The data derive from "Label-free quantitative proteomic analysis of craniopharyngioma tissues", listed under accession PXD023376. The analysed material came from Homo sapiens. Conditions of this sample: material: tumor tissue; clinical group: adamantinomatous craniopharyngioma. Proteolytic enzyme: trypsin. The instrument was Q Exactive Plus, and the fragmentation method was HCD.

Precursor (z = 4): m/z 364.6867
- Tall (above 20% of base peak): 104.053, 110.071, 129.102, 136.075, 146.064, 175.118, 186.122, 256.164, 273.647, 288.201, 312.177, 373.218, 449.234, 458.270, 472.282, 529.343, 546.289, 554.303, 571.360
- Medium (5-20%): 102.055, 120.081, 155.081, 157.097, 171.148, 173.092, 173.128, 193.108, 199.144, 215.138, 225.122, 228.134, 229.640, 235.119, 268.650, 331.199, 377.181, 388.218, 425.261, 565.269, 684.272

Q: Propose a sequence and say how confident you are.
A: LNVHMDSIPHHR (prob. 99%)

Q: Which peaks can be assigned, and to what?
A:
110.071  imm(H)
175.118  y1
546.289  y4
273.647  y4(2+)
449.234  y3
312.177  y2
104.053  imm(M)
377.181  y9(3+)
225.122  y3(2+)
228.134  b2
565.269  y9(2+)
235.119  internal PH

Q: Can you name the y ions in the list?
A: y1, y2, y3, y4 and y9.

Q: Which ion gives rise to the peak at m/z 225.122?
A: Identity of m/z 225.122: y3(2+) - the last 3 residues (HHR), charge 2+.

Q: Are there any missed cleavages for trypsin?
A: Zero.

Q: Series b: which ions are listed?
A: b2.